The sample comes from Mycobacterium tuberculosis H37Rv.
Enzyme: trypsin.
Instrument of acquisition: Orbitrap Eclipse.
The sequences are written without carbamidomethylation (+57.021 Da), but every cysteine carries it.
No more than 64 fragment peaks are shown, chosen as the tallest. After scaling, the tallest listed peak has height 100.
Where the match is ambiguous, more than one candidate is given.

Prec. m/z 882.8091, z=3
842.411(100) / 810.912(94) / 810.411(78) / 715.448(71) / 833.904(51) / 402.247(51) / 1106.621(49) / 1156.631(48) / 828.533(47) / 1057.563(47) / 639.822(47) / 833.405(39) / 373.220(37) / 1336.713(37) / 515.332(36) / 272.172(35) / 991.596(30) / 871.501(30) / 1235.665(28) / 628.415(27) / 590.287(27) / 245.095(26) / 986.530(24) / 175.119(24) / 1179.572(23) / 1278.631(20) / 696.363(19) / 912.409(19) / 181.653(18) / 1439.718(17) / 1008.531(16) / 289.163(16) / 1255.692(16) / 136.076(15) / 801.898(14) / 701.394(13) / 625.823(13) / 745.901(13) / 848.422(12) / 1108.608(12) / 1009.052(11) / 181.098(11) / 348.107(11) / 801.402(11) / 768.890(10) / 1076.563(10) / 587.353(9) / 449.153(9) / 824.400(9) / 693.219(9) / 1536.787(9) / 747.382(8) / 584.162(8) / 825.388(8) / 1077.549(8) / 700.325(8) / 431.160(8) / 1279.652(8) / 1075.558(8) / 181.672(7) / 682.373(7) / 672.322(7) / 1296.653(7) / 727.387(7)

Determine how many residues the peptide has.
Residues: 25.

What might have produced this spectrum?
ADIDREPDPIGVLVVADGLNTLTPR (prob. 0.99)

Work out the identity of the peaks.
175.12 y(1)
272.17 y(2)
373.22 y(3)
587.35 y(5)
701.39 y(6)
871.50 y(8)
986.53 y(9)
1057.56 y(10)
1156.63 y(11)
1255.69 y(12)
700.33 b(6)
912.41 b(8)
1179.57 b(11)
590.29 b(11)^2
1278.63 b(12)
639.82 b(12)^2
696.36 b(13)^2
745.90 b(14)^2

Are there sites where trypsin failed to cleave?
1 in total, after R5.